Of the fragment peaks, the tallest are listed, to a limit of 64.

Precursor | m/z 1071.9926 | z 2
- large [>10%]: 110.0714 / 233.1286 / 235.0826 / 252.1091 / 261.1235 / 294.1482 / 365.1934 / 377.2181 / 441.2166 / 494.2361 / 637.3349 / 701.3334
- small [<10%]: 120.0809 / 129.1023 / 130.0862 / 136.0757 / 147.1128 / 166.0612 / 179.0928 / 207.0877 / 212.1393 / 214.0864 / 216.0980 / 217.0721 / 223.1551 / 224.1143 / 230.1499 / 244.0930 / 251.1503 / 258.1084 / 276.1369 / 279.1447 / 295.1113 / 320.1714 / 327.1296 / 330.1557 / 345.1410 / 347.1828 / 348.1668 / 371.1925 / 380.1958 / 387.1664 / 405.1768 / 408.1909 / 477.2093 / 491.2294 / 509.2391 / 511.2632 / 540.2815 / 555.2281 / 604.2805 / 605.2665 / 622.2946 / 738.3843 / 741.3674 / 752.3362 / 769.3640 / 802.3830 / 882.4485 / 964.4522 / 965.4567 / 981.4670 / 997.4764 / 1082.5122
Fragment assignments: 147.1128 = y_1 +K; 294.1482 = y_2 +M(ox); 441.2166 = y_3 +F; 604.2805 = y_4 +Y; 701.3334 = y_5 +P; 802.3830 = y_6 +T; 252.1091 = b_2 +NH; 365.1934 = b_3 +I; 494.2361 = b_4 +E; 622.2946 = b_5 +Q; 769.3640 = b_6 +F; 882.4485 = b_7 +L; 997.4764 = b_8 +D; 129.1023 = y_1-H2O; 130.0862 = y_1-NH3; 230.1499 = y_2-CH4SO; 276.1369 = y_2-H2O; 377.2181 = y_3-CH4SO; 540.2815 = y_4-CH4SO; 637.3349 = y_5-CH4SO; 738.3843 = y_6-CH4SO; 981.4670 = y_8-CH4SO; 1082.5122 = y_9-CH4SO; 235.0826 = b_2-NH3; 347.1828 = b_3-H2O; 348.1668 = b_3-NH3; 477.2093 = b_4-NH3; 605.2665 = b_5-NH3; 752.3362 = b_6-NH3; 224.1143 = a_2; 741.3674 = a_6; 216.0980 = internal-TN; 223.1551 = internal-HI-CO; 233.1286 = internal-PY-CO; 244.0930 = internal-NE; 251.1503 = internal-HI; 258.1084 = internal-EQ; 261.1235 = internal-PY; 295.1113 = internal-FM(ox); 327.1296 = internal-TNE-H2O; 345.1410 = internal-TNE; 371.1925 = internal-IEQ; 380.1958 = internal-HIE; 387.1664 = internal-EQF-H2O; 405.1768 = internal-EQF; 408.1909 = internal-PYF; 509.2391 = internal-TPYF; 555.2281 = internal-PYFM(ox); 110.0714 = imm H; 120.0809 = imm F; 136.0757 = imm Y
Candidates:
1. NHIEQFLDTNETPYFM(ox)K: 99%
Modifications: oxidation on M16; Backbone bonds with an ion: 13 of 16; Protein: X-ray repair cross-complementing protein 5 (XRCC5, P13010); Species: Homo sapiens; Neutral mass: 2141.971 Da; Order not fixed by the main ion series: N1-H2, T9-E11

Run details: Species: Homo sapiens. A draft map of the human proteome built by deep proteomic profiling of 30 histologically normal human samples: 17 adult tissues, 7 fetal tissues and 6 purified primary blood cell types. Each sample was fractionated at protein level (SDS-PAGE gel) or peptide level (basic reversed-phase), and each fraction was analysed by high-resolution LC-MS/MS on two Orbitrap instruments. The sample: clinical group: histologically normal; time: adult; material: B cells; extract: basic reversed-phase peptide fractionation; method: basic reversed-phase fractionation, LTQ Orbitrap Velos; fraction: 22. The technique used to fragment the peptides was HCD.